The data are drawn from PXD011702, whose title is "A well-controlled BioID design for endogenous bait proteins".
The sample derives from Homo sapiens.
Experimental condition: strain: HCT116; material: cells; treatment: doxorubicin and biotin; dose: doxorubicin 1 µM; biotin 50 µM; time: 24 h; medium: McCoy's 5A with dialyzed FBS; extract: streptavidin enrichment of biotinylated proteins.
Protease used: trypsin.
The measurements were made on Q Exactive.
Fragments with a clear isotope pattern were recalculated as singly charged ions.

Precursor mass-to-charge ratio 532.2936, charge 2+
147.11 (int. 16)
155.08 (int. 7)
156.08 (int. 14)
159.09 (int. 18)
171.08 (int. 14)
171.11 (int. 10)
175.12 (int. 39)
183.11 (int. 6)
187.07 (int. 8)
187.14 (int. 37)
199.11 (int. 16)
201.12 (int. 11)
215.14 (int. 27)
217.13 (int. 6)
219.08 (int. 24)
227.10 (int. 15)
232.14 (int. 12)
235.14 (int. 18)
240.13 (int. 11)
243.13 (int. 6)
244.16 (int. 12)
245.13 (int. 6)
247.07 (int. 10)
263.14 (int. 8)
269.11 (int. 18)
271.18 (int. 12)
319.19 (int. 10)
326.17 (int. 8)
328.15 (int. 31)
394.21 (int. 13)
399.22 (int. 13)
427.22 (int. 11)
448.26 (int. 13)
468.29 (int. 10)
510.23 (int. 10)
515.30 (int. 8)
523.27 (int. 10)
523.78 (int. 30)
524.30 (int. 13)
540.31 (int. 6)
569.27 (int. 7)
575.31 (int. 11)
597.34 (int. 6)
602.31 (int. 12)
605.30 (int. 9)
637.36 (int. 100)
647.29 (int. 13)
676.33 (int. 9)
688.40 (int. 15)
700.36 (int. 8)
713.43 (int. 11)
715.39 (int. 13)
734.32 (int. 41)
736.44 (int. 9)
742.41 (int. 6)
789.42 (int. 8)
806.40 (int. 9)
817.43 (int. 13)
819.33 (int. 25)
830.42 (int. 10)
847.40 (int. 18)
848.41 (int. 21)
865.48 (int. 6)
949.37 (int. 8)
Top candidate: TPEVPPAQPK
Match probability: 0.99
Molecular formula: C48H78N12O15; Share of listed intensity explained: 30%; Backbone bonds with an ion: 6 of 9; Protein: Protein PRRC2C (PRRC2C, Q9Y520); Protein's organism: Homo sapiens; Measured neutral mass: 1062.573 Da
Peak labels:
y_1+: 147.11
y_2+: 244.16
y_5+: 540.31
y_6+: 637.36
y_6++: 319.19
y_7+: 736.44
y_8+: 865.48
b_2+: 199.11
b_3+: 328.15
b_4+: 427.22
a_2+: 171.11
a_4+: 399.22
precursor-NH3++: 523.78
int PEV: 326.17
int PPAQ: 394.21